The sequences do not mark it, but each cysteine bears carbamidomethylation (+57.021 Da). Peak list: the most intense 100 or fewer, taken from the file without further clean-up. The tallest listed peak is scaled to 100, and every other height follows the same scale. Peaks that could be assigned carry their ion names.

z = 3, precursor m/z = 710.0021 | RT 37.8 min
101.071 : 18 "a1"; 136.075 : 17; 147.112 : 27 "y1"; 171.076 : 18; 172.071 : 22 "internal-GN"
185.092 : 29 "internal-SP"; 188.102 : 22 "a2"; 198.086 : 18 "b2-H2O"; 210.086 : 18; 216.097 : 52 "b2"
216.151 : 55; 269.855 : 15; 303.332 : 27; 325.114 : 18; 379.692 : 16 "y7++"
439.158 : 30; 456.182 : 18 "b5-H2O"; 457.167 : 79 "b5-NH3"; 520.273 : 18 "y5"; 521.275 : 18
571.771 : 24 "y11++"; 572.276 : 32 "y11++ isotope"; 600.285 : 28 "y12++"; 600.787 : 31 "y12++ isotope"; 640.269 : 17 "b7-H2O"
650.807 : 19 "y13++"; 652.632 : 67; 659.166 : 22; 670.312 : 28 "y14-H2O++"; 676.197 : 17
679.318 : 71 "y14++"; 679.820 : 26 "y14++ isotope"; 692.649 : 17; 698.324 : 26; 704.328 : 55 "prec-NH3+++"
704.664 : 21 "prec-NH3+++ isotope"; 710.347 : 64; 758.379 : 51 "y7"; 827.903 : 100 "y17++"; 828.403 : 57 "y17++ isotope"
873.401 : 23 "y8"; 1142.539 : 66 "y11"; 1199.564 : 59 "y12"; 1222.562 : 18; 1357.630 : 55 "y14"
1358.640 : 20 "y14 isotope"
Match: QSGNSPSIGTGPTADHTTGSQK (good, 90%)
Elemental formula: C85H138N28O36 | Bond coverage: 10 of 21 | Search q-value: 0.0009 | Protein match: MAM and LDL-receptor class A domain-containing protein 1 (MALRD1, A0A2B4S394) | Location: 4725-4746 | Protein's organism: Stylophora pistillata | Measured neutral mass: 2126.984 Da

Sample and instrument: Material from Stylophora pistillata was analysed. Sample details: material: skeleton (cleaned skeletal powder); treatment: BS3 cross-linking; extract: EDTA-soluble skeletal organic matrix. Cleaved with trypsin. The data come from Q Exactive HF.